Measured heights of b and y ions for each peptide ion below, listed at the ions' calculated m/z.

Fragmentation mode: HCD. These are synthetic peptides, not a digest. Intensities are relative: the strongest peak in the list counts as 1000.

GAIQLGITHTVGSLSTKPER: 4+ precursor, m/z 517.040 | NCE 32
129.0659  127 b2
175.1190  218 y1
242.1499  676 b3
315.6821  58 y5^2+
359.1981  102 y6^2+
370.2085  103 b4
401.2143  458 y3
415.7402  56 y7^2+
437.9054  185 y12^3+
459.2562  40 y8^2+
471.5879  304 y13^3+
483.2926  80 b5
487.7669  130 y9^2+
509.2826  126 y14^3+
528.2898  969 y15^3+
529.3093  214 y4
537.3011  150 y10^2+
565.9844  1000 y16^3+
587.8250  388 y11^2+
608.6707  146 y17^3+
630.3569  290 y5
646.3654  86 y18^3+
656.3544  322 y12^2+
706.8782  354 y13^2+
717.3890  305 y6
718.3988  127 b15^2+
763.4203  69 y14^2+
791.9310  410 y15^2+
830.4730  52 y7
848.4730  307 y16^2+
917.5051  52 y8
974.5266  173 y9
1073.5950  122 y10
1174.6426  76 y11

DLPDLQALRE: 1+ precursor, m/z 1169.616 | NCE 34
229.1183  29 b2
304.1616  44 y2
326.1711  90 b3
417.2456  32 y3
441.1980  61 b4
488.2827  47 y4
554.2820  51 b5
616.3413  44 y5
682.3406  36 b6
729.4254  1000 y6
753.3777  78 b7
844.4523  33 y7
866.4618  20 b8
941.5051  81 y8
1022.5629  79 b9
1054.5891  747 y9

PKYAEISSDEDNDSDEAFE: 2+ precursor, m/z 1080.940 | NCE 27
148.0604  45 y1
226.1550  160 b2
295.1288  538 y2
366.1660  53 y3
389.2183  42 b3
460.2554  53 b4
495.2086  98 y4
589.2980  232 b5
697.2675  51 y6
702.3821  551 b6
732.8099  109 b13^2+
789.4141  154 b7
833.8394  498 b15^2+
876.4462  45 b8
898.3607  570 b16^2+
926.3374  85 y8
933.8792  1000 b17^2+
991.4731  175 b9
1007.4135  394 b18^2+
1120.5157  131 b10
1170.4070  81 y10
1235.5426  164 b11
1349.5856  40 b12
1459.4979  42 y13
1464.6125  124 b13
1666.6715  37 b15

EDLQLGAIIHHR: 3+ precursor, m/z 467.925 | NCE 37
156.5926  11 y2^2+
175.1190  502 y1
225.1220  331 y3^2+
245.0768  249 b2
281.6641  200 y4^2+
312.1779  459 y2
338.2061  172 y5^2+
358.1609  28 b3
373.7246  91 y6^2+
402.2354  363 y7^2+
449.2368  1000 y3
458.7774  131 y8^2+
486.2195  12 b4
562.3209  920 y4
579.3488  13 y10^2+
675.4049  307 y5
727.3621  6 b7
746.4420  125 y6
803.4635  566 y7
916.5475  158 y8
1044.6061  9 y9